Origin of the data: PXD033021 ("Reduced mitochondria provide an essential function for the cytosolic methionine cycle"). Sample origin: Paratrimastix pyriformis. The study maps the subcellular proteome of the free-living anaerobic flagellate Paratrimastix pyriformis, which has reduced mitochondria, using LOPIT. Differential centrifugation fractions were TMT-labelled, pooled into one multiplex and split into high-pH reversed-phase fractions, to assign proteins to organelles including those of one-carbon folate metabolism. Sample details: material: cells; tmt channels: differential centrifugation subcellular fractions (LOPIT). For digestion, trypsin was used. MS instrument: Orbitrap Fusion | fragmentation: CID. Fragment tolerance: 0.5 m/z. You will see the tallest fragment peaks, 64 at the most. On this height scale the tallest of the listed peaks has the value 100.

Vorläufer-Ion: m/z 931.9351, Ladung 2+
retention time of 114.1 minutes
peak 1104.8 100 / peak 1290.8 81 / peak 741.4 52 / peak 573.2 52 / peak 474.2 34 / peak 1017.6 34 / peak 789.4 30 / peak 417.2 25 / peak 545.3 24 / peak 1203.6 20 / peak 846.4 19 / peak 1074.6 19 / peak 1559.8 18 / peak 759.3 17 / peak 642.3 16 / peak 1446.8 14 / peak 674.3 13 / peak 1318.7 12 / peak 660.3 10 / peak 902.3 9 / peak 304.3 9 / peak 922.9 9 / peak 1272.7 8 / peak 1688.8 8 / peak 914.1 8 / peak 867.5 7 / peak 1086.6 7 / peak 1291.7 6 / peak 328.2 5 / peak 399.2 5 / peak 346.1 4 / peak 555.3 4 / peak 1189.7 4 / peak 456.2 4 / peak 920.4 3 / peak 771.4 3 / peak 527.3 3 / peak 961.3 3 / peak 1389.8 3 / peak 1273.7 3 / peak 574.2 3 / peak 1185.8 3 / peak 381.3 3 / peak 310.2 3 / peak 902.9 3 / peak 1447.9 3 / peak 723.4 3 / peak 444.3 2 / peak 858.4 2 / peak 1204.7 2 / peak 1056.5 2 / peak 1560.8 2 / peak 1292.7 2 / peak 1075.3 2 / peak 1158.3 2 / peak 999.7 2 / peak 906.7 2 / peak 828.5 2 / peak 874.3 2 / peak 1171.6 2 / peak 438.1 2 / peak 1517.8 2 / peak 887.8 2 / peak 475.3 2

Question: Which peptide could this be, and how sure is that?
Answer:
  (ac)-SSEAGVSVSDLDEQIER [99%]

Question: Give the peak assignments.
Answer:
y2	304.3
b3-H2O	328.2
b3	346.1
b4 or y3	417.2
b5-H2O	456.2
b5	474.2
b5 M+1	475.3
y4-H2O	527.3
y4	545.3
b6-H2O	555.3
b6	573.2
b6 M+1	574.2
b7-H2O	642.3
b7	660.3
y5	674.3
b8-H2O	741.4
b8	759.3
y6-H2O	771.4
y6	789.4
b9-H2O	828.5
b9	846.4
y16(2+)	867.5
y7	902.3
prec-H2O(2+)	922.9
b10	961.3
y8-H2O	999.7
y8	1017.6
b11-H2O	1056.5
b11	1074.6
y9-H2O	1086.6
y9	1104.8
b12-H2O	1171.6
y10-H2O	1185.8
b12	1189.7
y10	1203.6
y10 M+1	1204.7
y11-H2O	1272.7
y11	1290.8
y11 M+1	1291.7
b13	1318.7
y12	1389.8
y13	1446.8
y13 M+1	1447.9
y14	1517.8
b15	1559.8
b15 M+1	1560.8
b16	1688.8

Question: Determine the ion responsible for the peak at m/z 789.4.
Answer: The identity of the m/z 789.4 peak is y6: the last 6 residues (DEQIER), charge 1+.